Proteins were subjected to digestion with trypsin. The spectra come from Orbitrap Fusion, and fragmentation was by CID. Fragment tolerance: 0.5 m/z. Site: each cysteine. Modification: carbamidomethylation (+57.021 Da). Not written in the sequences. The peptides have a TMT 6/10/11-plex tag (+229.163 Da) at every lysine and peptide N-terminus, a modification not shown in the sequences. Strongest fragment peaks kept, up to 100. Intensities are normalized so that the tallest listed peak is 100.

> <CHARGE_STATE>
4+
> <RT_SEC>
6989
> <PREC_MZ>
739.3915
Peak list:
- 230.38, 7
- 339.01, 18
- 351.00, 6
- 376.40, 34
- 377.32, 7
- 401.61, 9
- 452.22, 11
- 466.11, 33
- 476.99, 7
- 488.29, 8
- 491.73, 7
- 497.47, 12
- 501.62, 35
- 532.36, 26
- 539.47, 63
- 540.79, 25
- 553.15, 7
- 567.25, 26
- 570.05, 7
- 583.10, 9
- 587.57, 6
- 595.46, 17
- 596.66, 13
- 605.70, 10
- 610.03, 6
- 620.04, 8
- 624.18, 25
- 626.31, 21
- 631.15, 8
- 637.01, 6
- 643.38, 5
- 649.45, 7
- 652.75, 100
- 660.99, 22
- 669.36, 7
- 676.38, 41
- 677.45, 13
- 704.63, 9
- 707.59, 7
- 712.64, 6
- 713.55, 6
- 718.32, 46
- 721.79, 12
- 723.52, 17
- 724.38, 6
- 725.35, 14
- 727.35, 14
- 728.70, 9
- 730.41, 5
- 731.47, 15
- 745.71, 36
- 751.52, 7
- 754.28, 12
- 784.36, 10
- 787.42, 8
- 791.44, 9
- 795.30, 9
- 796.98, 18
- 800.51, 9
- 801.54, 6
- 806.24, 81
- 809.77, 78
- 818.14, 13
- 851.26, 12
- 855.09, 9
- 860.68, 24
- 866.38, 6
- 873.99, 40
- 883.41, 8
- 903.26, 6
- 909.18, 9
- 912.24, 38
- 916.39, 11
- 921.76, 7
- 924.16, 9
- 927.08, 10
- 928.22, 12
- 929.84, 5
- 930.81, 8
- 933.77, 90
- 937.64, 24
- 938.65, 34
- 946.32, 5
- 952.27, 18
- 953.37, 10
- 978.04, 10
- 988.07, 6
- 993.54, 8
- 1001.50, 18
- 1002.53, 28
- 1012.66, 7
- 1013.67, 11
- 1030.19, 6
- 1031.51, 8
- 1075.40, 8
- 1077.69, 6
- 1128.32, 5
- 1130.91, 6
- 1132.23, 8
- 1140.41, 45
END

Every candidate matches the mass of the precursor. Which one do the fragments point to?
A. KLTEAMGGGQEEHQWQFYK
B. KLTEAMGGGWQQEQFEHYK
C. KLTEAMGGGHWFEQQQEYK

KLTEAMGGGWQQEQFEHYK (B).

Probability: 0.99
Annotated peaks: y3++ = 339.01, b2++ = 351.00, y1 = 376.40, y1 13C = 377.32, b3++ = 401.61, b4++ = 466.11, y5++ = 476.99, b5++ = 501.62, y2 = 539.47, b1 = 587.57, b7++ = 595.46, b8++ = 624.18, b9++ = 652.75, y8++ = 669.36, y3 = 676.38, y3 13C = 677.45, b10++ = 745.71, y4-H2O = 787.42, b17+++ = 806.24, b11++ = 809.77, y11++ = 855.09, b18+++ = 860.68, y12++ = 883.41, y13++ = 912.24, b4 = 930.81, y16++ = 1077.69, y17++ = 1128.32, b16++ = 1140.41